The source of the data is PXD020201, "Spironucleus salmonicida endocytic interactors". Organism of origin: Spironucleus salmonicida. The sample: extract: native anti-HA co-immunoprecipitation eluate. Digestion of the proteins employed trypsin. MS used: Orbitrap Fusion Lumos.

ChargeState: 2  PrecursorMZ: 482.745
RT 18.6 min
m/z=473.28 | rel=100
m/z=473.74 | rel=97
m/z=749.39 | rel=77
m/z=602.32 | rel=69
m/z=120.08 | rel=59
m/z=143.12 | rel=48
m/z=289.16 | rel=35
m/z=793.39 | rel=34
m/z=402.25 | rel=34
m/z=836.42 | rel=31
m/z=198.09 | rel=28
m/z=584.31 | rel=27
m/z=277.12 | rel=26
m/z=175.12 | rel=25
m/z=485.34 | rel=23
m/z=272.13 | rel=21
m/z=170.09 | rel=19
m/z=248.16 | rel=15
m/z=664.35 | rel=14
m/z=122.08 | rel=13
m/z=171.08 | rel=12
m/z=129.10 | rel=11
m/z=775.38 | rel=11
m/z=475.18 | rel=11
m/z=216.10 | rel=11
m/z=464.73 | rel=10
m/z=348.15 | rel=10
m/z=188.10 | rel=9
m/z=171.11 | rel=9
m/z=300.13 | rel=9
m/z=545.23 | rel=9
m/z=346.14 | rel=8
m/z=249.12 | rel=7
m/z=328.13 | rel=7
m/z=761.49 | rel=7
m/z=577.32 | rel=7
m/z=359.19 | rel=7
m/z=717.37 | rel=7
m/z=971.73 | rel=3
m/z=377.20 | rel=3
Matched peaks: {"y1": 175.12, "y2": 289.16, "y3": 402.25, "y4": 473.28, "y5": 602.32, "y6": 749.39, "y7": 836.42, "b2": 216.10, "y2-NH3": 272.13, "y5-H2O": 584.31, "b2-H2O": 198.09, "b3-NH3": 346.14, "b4-NH3": 475.18, "b5-H2O": 545.23, "a2": 188.10, "precursor-H2O^2": 473.74, "internal-FE-CO": 249.12, "internal-FE": 277.12, "internal-FEA": 348.15, "immonium F": 120.08}
Potential peptides:
* QSFEAINR - 99%
Molecular formula: C41H65N13O14; Calculated mass: 963.4774 Da; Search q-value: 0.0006; Protein: GTP-binding protein (SS50377_18485, V6LN87); Location: 321-328; Organism: Spironucleus salmonicida; Neutral mass: 963.475 Da